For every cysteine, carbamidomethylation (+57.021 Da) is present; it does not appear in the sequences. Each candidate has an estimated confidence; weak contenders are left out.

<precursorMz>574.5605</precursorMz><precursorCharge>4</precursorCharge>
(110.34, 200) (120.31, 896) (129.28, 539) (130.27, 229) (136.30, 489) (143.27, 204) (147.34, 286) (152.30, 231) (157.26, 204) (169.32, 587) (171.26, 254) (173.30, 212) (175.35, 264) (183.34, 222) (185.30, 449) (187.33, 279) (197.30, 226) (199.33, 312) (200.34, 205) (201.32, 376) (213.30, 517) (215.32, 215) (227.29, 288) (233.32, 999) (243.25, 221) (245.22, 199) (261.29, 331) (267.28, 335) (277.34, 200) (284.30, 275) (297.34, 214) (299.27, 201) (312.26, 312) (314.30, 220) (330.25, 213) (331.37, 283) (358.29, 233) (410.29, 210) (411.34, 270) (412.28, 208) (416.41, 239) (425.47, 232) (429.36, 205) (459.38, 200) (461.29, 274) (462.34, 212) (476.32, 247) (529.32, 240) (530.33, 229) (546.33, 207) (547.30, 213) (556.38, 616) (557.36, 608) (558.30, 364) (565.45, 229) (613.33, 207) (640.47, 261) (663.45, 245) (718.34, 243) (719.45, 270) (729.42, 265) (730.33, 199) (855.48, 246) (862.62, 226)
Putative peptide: M[Oxidation]IPDVSQALAW[Trp->Kynurenin]LEKHPQALK
Certainty: medium, 80%
Lower-ranked matches: none
Neutral mass: 2294.213 Da
Matched peaks:
110.34: H immonium
120.31: a1
129.28: y1-18
147.34: y1
233.32: a2
243.25: b2-18 or y2-17
261.29: b2
314.30: y3-17
330.25: a3 or b6^2+
331.37: y3
358.29: b3
459.38: y4
556.38: y5
719.45: y12^2+
862.62: y15^2+

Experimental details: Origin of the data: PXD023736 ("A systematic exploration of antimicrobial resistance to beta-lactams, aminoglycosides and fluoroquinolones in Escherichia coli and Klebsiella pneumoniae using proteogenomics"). Sample: Escherichia coli. Sample details: material: cell pellet; medium: Mueller-Hinton II broth; time: overnight culture. The enzyme used for digestion was trypsin. MS2 spectra: HCD, acquired on Orbitrap Fusion Lumos. MS2 resolution: low (0.5 m/z tolerance).